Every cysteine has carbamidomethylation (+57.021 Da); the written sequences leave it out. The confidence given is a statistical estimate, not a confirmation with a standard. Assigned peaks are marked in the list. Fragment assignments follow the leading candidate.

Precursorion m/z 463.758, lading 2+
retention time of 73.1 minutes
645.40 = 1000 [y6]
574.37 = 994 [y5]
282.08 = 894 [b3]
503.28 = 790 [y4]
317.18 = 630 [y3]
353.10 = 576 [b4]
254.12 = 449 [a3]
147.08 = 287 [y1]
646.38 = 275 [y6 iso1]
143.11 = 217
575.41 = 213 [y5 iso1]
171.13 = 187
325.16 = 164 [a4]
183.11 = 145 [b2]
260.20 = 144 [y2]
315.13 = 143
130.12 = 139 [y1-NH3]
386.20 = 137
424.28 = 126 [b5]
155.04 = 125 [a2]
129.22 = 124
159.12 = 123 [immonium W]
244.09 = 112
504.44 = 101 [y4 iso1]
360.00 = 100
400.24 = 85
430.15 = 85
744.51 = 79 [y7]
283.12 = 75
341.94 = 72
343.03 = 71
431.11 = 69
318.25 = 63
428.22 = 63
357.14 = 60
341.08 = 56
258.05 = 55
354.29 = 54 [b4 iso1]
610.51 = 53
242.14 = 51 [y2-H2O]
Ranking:
1) [-17.0265]-QAVAAWGLK - 0.99
Theoretical neutral mass: 925.5022 Da
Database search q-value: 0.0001
Precursor neutral mass: 925.501 Da
Order not shown by the fragments: Q1-A2

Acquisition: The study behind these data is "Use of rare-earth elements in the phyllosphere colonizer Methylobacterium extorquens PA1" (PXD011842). This one is from Methylorubrum extorquens PA1. The sample: strain: PA1; material: bacterial cells. Enzyme: trypsin. Acquisition: HCD on Orbitrap Fusion. Low-resolution MS/MS; allow 0.5 m/z on fragment masses.